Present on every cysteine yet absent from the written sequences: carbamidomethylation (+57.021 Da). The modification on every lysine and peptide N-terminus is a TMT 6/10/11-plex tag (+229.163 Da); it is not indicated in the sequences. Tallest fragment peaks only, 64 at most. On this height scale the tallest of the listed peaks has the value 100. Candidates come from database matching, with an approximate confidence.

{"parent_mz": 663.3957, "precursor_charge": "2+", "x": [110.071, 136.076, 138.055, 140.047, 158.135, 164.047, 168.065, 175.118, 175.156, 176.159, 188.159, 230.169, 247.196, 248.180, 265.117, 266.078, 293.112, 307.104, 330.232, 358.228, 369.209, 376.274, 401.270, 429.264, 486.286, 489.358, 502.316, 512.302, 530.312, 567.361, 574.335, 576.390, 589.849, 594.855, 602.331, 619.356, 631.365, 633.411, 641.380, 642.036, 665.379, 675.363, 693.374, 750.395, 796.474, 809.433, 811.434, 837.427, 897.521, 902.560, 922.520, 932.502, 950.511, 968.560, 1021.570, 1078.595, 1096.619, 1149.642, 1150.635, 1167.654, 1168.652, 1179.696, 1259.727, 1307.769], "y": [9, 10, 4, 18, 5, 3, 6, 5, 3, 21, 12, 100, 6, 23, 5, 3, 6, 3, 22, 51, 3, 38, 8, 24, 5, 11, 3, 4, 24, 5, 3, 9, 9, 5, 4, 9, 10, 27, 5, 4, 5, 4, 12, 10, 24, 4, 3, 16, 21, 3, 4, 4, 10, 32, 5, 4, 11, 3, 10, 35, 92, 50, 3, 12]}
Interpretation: QATYGSLK (prob. 0.99)
Mods: only the fixed ones | Formula: C54[13C]8H102N12[15N]2O17 | Calculated monoisotopic mass: 1324.7756 Da | Precursor mass error: +0.9 ppm | Bond coverage: 7 of 7 | Order not shown by the fragments: none
Marked peaks:
mz,ion
230.169,intact tag
358.228,b1+
376.274,y1+
968.560,y7+
633.411,y4+
530.312,b3+
429.264,b2+
796.474,y5+
330.232,a1+
897.521,y6+
837.427,b6+
693.374,b4+
489.358,y2+
750.395,b5+
136.076,imm(Y)
950.511,b7+
576.390,y3+
401.270,a2+
265.117,internal TY
665.379,a4+
675.363,b4-H2O+
512.302,b3-H2O+
809.433,a6+
932.502,b7-H2O+
922.520,a7+
502.316,a3+

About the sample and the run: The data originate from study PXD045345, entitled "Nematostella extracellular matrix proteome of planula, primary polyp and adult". The biological source of the sample is Nematostella vectensis. The sample: material: decellularized mesoglea (extracellular matrix). Peptides were produced with trypsin as the protease. Instrument for these spectra: Q Exactive.